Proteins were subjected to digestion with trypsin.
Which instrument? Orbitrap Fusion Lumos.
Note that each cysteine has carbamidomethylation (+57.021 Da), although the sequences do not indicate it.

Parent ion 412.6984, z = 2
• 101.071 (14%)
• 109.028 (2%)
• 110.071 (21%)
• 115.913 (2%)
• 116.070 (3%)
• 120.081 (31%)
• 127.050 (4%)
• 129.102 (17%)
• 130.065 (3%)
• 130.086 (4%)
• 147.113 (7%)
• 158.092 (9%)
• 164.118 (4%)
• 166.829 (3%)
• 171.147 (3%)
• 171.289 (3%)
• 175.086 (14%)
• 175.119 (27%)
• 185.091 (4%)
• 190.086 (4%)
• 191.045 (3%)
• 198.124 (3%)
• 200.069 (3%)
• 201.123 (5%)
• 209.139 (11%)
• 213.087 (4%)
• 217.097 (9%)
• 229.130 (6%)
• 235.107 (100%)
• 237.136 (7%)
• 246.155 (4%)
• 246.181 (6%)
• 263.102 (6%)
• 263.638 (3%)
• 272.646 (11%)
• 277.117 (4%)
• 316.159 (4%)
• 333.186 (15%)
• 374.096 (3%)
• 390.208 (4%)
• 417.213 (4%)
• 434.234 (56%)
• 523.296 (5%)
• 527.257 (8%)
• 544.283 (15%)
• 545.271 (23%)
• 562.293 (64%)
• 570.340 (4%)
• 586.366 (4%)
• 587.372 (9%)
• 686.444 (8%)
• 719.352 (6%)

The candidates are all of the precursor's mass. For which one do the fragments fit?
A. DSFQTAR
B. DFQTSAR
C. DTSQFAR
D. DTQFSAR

B: DFQTSAR. Totals of matched b and y ions: 2 for A, 6 for B, 2 for C and 3 for D.

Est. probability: 0.98
Fragment matches:
| m/z | ion |
|---|---|
| 235.107 | a2 |
| 562.293 | y5 |
| 434.234 | y4 |
| 120.081 | F immonium |
| 175.119 | y1 |
| 545.271 | y5-17 |
| 333.186 | y3 |
| 544.283 | y5-18 |
| 101.071 | Q immonium |
| 272.646 | y5-18^2 |
| 158.092 | y1-17 |
| 263.102 | b2 |
| 229.130 | y2-17 |
| 316.159 | y3-17 |
| 246.155 | y2 |